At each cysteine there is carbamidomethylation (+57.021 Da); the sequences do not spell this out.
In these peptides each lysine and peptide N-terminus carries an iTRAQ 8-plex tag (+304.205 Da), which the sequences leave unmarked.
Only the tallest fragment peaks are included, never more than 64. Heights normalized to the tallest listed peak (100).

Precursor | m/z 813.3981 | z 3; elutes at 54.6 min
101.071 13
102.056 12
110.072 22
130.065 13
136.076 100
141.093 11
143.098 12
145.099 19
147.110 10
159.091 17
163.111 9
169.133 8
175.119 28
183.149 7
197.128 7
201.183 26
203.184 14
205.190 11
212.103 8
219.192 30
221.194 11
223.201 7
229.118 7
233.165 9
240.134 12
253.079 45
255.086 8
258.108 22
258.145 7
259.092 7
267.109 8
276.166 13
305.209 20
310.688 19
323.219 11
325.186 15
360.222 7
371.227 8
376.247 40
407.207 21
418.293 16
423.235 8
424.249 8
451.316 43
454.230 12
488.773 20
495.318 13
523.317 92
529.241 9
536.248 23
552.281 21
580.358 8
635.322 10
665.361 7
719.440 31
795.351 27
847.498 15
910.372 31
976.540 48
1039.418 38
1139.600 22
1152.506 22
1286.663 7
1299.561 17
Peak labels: 101.07: imm. Q; 102.06: imm. E; 136.08: imm. Y; 169.13: internal PV-CO; 175.12: y1; 197.13: internal PV; 229.12: internal VE; 258.11: internal QE; 276.17: y2; 325.19: internal PVQ; 376.25: b1; 407.21: y3; 454.23: internal PVQE; 495.32: a2; 523.32: b2; 536.25: y4; 635.32: y5; 719.44: b4; 795.35: y6; 847.50: b5; 910.37: y7; 976.54: b6; 1039.42: y8; 1139.60: b7; 1152.51: y9; 1286.66: b8; 1299.56: y10
Suggested sequence: AFPVQEYFLEDCVEMTR
Posterior probability: 99%
Calculated monoisotopic mass: 2437.1601 Da; Mass error: +5.1 ppm; Matched intensity: 57%; Protein match: RNA helicase (C7M84_025034, A0A423TZD8); Organism: Penaeus vannamei; Neutral mass: 2437.172 Da; Order not fixed by the main ion series: P3-V4

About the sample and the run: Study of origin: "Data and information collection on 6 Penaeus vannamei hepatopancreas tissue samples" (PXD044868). The biological material was derived from Penaeus vannamei. Experimental condition: material: hepatopancreas; treatment: white spot syndrome virus infection; time: 12 h post infection. Digestion was done with trypsin. Spectrometer: Q Exactive HF.